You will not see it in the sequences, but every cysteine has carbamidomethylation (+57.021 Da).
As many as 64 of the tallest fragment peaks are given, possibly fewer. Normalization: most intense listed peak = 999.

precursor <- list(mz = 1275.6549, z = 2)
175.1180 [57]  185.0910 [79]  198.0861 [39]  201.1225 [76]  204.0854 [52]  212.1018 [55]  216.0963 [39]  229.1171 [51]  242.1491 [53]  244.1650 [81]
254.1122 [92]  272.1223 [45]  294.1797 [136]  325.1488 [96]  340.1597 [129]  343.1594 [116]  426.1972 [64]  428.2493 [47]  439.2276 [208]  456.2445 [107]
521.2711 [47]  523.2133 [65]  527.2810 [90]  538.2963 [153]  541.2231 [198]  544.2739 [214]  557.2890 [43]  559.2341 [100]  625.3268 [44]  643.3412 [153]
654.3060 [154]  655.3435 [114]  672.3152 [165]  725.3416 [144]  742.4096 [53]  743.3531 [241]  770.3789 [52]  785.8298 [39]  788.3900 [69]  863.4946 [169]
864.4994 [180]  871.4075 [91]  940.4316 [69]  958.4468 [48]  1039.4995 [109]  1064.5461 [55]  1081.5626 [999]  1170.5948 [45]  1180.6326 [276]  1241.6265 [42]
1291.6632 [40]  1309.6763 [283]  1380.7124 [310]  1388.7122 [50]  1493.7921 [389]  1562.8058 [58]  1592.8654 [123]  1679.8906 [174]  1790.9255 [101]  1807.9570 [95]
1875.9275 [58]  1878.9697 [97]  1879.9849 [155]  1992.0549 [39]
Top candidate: DTPSSALAQSVLAEVPNQVVSYFK (confidence 0.99)
Modified residues: none | Chemical formula: C114H180N28O38 | Matched intensity: 83% | Bonds covered: 14 of 23 | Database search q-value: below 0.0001 | Species: Sparus aurata | Observed mass: 2549.295 Da | Order not shown by the fragments: D1-A6, P16-Q18, S21-Y22, F23-K24
Explained peaks: 294.1797 (y2) | 544.2739 (y4) | 643.3412 (y5) | 742.4096 (y6) | 1081.5626 (y9) | 1180.6326 (y10) | 1309.6763 (y11) | 1380.7124 (y12) | 1493.7921 (y13) | 1592.8654 (y14) | 1679.8906 (y15) | 1807.9570 (y16) | 1878.9697 (y17) | 1992.0549 (y18) | 559.2341 (b6) | 672.3152 (b7) | 743.3531 (b8) | 871.4075 (b9) | 958.4468 (b10) | 1170.5948 (b12) | 1241.6265 (b13) | 625.3268 (y5-H2O) | 1064.5461 (y9-NH3) | 1291.6632 (y11-H2O) | 1790.9255 (y16-NH3) | 541.2231 (b6-H2O) | 654.3060 (b7-H2O) | 725.3416 (b8-H2O) | 940.4316 (b10-H2O) | 1039.4995 (b11-H2O) | 185.0910 (int(PS)) | 198.0861 (int(QS-H2O)) | 201.1225 (int(EV-CO)) | 212.1018 (int(PN)) | 216.0963 (int(QS)) | 229.1171 (int(EV)) | 254.1122 (int(PSS-H2O)) | 272.1223 (int(PSS)) | 340.1597 (int(PNQ)) | 343.1594 (int(PSSA)) | 428.2493 (int(QSVL)) | 439.2276 (int(VPNQ)) | 456.2445 (int(PSSAL)) | 527.2810 (int(PSSALA)) | 538.2963 (int(PNQVV)) | 1879.9849 (y17 isotope)

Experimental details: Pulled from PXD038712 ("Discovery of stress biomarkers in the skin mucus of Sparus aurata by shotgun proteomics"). This one is from Sparus aurata. enzyme=trypsin. The data come from Q Exactive.